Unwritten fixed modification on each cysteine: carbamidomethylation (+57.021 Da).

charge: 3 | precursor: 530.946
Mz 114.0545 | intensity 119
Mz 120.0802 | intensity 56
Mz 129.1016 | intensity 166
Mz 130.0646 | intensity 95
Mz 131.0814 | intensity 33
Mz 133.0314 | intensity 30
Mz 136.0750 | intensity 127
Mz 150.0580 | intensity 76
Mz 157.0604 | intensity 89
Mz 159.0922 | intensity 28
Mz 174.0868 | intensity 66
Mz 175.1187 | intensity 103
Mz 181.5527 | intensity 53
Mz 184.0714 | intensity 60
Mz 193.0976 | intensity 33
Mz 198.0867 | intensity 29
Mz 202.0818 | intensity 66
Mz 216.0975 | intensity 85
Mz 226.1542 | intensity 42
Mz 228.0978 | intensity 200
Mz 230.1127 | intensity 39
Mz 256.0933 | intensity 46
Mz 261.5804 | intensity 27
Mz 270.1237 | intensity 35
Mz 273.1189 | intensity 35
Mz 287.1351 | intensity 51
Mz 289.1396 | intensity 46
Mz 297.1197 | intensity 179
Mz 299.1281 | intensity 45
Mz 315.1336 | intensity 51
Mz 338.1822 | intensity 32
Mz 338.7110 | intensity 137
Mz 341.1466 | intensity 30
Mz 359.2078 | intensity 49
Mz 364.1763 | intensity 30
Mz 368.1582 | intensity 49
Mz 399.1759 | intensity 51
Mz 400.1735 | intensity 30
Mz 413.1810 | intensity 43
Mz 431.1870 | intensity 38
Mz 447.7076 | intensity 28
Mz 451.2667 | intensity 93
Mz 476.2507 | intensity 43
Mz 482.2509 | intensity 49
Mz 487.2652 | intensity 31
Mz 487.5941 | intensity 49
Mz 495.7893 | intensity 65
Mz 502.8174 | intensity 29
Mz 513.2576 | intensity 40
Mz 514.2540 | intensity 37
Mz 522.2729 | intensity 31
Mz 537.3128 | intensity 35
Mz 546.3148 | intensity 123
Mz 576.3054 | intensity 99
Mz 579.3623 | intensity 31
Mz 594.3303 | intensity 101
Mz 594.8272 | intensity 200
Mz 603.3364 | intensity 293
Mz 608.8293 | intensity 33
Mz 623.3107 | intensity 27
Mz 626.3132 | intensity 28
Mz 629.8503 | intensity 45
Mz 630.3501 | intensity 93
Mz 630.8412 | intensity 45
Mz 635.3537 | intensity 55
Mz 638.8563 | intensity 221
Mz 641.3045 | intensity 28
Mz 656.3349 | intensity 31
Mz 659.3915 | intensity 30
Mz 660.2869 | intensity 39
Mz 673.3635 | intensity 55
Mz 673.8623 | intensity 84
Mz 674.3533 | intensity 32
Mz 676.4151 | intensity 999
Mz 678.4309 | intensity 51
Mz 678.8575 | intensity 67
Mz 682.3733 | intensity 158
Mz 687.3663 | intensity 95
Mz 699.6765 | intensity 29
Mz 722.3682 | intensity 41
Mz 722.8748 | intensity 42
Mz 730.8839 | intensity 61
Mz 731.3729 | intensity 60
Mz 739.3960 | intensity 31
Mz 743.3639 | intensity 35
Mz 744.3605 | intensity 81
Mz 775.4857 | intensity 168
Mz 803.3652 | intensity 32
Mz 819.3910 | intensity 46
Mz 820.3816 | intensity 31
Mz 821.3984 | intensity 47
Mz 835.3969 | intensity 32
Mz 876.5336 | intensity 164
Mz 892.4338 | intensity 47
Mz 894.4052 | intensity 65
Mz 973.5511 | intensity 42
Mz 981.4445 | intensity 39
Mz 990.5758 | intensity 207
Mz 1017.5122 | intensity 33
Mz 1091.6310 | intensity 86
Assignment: (ac)-ANSANTNTVPKLYR (prob. 0.99)
PTMs: acetylation on the N-terminus
Theoretical neutral mass: 1589.8162 Da
Bond coverage: 13 of 13
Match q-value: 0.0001
Measured neutral mass: 1589.816 Da
Residues whose order the peaks leave open: none
Ion assignments: 114.0545 b1+ | 136.0750 immonium Y | 174.0868 internal NS-CO | 175.1187 y1+ | 184.0714 internal NS-H2O | 198.0867 internal NT-H2O | 202.0818 internal NS | 216.0975 internal NT | 226.1542 internal PK | 228.0978 b2+ | 273.1189 internal NSA | 287.1351 a3+ | 297.1197 b3-H2O+ | 315.1336 b3+ | 338.1822 y2+ | 338.7110 y5++ | 368.1582 b4-H2O+ | 431.1870 internal NTNT | 451.2667 y3+ | 495.7893 y8++ | 537.3128 y9-H2O++ | 546.3148 y9++ | 579.3623 y4+ | 594.3303 y10-H2O++ | 594.8272 y10-NH3++ | 603.3364 y10++ | 629.8503 y11-H2O++ | 630.3501 y11-NH3++ | 638.8563 y11++ | 659.3915 y5-NH3+ | 673.3635 y12-H2O++ | 673.8623 y12-NH3++ | 676.4151 y5+ | 682.3733 y12++ | 730.8839 y13-NH3++ | 739.3960 y13++ | 775.4857 y6+ | 876.5336 y7+ | 973.5511 y8-NH3+ | 990.5758 y8+ | 1091.6310 y9+

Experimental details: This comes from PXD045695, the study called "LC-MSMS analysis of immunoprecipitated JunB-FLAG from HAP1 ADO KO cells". Sample origin: Homo sapiens. The study asks whether N-terminal cysteine proteins are acetylated by NatA or oxidised by the oxygen-sensing enzyme ADO. Here, FLAG-tagged JunB was immunoprecipitated from ADO knockout HAP1 cells treated with control siRNA or siRNA against NAA10 or NAA20, with two biological replicates each. The JunB N-terminal acetylation status was then determined by LC-MS/MS. Sample details: strain: HAP1; material: cells; genotype: ADO knockout, transfected with JUNB-FLAG plasmid; health: chronic myelogenous leukemia derived cell line; treatment: non-targeting control siRNA; dose: 25 nM siRNA; medium: IMDM; extract: JUNB-FLAG immunoprecipitation (Flag-Trap), Arg-C digest. Peptides were fragmented with HCD and the spectra were recorded on Orbitrap Eclipse.